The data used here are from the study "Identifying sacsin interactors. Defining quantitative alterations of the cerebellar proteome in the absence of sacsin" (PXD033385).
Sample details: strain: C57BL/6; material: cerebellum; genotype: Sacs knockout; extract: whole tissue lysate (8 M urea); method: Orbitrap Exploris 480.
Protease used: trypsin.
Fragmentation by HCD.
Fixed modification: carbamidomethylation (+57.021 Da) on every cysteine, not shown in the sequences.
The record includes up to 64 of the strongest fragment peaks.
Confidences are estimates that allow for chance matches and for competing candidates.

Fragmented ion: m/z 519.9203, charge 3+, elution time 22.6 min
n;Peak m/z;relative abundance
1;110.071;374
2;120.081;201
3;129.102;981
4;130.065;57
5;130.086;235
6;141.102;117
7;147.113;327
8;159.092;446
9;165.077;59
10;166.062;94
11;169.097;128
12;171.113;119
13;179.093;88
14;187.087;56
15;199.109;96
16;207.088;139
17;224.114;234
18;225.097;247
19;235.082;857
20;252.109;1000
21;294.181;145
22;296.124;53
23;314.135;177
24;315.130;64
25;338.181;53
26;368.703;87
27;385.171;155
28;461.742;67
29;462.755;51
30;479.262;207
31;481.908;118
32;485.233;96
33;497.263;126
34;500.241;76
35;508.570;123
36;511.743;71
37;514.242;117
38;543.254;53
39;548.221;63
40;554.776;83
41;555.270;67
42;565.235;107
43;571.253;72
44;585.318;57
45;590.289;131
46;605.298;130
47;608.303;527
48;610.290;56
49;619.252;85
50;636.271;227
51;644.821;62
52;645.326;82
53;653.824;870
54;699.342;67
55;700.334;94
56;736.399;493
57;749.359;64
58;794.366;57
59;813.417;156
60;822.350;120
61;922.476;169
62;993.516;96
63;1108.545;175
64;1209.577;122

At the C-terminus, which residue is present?
K, that is, lysine.

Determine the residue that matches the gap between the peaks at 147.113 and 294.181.
The separation is 147.068, consistent with phenylalanine (F) at residue mass 147.068.

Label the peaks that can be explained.
110.071: imm(H); 120.081: imm(F); 129.102: y1-H2O; 130.086: y1-NH3; 147.113: y1; 159.092: imm(W); 171.113: internal-PT-CO; 199.109: internal-PT; 224.114: a2; 235.082: b2-NH3; 252.109: b2; 294.181: y2; 296.124: internal-PTD-H2O; 314.135: internal-PTD; 315.130: internal-EGQ; 368.703: y6²⁺; 385.171: internal-PTDA; 461.742: y7²⁺; 479.262: y4; 481.908: y12³⁺; 497.263: y8²⁺; 514.242: p-NH3³⁺; 554.776: y9²⁺; 565.235: b5; 571.253: internal-PTDAW; 590.289: y5-H2O; 605.298: y10²⁺; 608.303: y5; 619.252: b6-NH3; 636.271: b6; 644.821: y11-H2O²⁺; 645.326: y11-H2O²⁺+i; 653.824: y11²⁺; 699.342: internal-PTDAWK; 736.399: y6; 822.350: b7; 922.476: y7; 993.516: y8; 1108.545: y9

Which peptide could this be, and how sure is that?
NHPTDAWKEGQFK (99%)